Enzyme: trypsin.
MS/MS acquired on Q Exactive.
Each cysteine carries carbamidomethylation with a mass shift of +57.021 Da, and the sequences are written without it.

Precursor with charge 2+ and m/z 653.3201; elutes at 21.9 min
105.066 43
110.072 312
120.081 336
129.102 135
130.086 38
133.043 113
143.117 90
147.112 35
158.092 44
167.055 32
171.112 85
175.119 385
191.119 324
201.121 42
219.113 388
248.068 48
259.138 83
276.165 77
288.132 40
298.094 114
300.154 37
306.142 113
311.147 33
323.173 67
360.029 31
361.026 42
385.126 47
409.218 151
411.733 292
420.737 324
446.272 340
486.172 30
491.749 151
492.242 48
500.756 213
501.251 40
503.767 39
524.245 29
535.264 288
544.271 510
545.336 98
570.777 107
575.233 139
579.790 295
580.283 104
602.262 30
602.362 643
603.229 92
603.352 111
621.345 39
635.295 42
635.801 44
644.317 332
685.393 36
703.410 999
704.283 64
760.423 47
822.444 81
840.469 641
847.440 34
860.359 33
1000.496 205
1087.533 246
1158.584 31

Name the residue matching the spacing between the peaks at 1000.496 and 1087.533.
The gap amounts to 87.037; the matching residue is serine (S) at residue mass 87.032.

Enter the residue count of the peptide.
Peptide length = 12 residues.

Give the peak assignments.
{"175.119": "y1", "276.165": "y2", "446.272": "y4", "545.336": "y5", "602.362": "y6", "703.410": "y7", "840.469": "y8", "420.737": "y8^2+", "1000.496": "y9", "500.756": "y9^2+", "1087.533": "y10", "544.271": "y10^2+", "1158.584": "y11", "579.790": "y11^2+", "219.113": "b2", "306.142": "b3", "603.229": "b5", "704.283": "b6", "158.092": "y1-17", "259.138": "y2-17", "685.393": "y7-18", "411.733": "y8-18^2+", "491.749": "y9-18^2+", "492.242": "y9-17^2+", "535.264": "y10-18^2+", "570.777": "y11-18^2+", "288.132": "b3-18", "191.119": "a2", "644.317": "precursor-18^2+", "143.117": "int. GL-28", "171.112": "int. GL", "248.068": "int. SC", "385.126": "int. SCH", "110.072": "immonium H", "120.081": "immonium F", "133.043": "immonium C(cam)"}

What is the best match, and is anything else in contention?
{"FASCHTGVGLTR": "very strong"}